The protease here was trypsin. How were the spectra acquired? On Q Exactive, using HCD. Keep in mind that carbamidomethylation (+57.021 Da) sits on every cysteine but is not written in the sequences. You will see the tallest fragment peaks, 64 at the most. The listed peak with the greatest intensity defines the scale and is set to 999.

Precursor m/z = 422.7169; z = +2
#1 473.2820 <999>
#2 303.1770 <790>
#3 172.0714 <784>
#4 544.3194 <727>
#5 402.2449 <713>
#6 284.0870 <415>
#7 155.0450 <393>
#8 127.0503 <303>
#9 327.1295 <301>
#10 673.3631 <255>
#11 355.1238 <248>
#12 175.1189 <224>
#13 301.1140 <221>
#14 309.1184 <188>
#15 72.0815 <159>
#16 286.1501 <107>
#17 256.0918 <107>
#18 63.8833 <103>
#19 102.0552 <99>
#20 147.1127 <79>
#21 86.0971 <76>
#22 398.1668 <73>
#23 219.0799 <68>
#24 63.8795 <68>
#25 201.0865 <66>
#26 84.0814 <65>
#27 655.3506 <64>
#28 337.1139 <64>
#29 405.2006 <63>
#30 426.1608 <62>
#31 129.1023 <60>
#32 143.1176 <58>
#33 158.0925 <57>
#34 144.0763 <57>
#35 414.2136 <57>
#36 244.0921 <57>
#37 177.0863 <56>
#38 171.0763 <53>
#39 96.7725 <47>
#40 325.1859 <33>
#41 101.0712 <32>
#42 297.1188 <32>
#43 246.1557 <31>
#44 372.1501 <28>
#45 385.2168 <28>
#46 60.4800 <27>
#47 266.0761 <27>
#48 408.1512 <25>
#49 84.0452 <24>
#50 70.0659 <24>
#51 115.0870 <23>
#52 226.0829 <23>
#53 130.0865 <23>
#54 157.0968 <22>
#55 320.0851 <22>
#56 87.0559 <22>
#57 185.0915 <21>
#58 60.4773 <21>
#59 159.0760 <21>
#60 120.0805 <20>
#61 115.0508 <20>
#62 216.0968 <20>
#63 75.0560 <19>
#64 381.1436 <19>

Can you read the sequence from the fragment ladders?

The 2+ precursor ion, m/z 422.7169, has neutral mass 843.419 Da.

The y-ion series, read from the C-terminus, with a start of 19.018 (water plus a proton):
y1 175.1189: +156.1011 = R
y2 246.1557: +71.0368 = A
y3 303.1770: +57.0213 = G
y4 402.2449: +99.0679 = V
y5 473.2820: +71.0371 = A
y6 544.3194: +71.0374 = A
y7 673.3631: +129.0437 = E
Step from the final y ion to the whole peptide (MH+): 171.06 = a gap (could be G + N, in either order)

The b ladder begins at 1.007 (a proton) and is read from the N-terminus:
b2 172.0714: +171.0641 = a gap (could be G + N, in either order)
b3 301.1140: +129.0426 = E
b4 372.1501: +71.0361 = A

What the steps support is [gap 171.0641]EAAVGAR; they leave the rest open.

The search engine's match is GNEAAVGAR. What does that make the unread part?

- GN: calculated 171.064, observed 171.0641
The whole peptide comes to 843.420 Da, against 843.419 measured.

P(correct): 0.99
Peak labels:
| m/z | ion |
|---|---|
| 175.12 | y1 +R |
| 246.16 | y2 +A |
| 303.18 | y3 +G |
| 402.24 | y4 +V |
| 473.28 | y5 +A |
| 544.32 | y6 +A |
| 673.36 | y7 +E |
| 172.07 | b2 +GN |
| 301.11 | b3 +E |
| 372.15 | b4 +A |
| 158.09 | y1-NH3 |
| 286.15 | y3-NH3 |
| 385.22 | y4-NH3 |
| 655.35 | y7-H2O |
| 155.05 | b2-NH3 |
| 284.09 | b3-NH3 |
| 355.12 | b4-NH3 |
| 426.16 | b5-NH3 |
| 144.08 | a2 |
| 129.10 | internal VG-CO |
| 157.10 | internal VG |
| 201.09 | internal EA |
| 216.10 | internal NE-CO |
| 226.08 | internal NE-H2O |
| 244.09 | internal NE |
| 72.08 | Imm-V |
| 84.05 | Imm-E-H2O |
| 87.06 | Imm-N |
| 102.06 | Imm-E |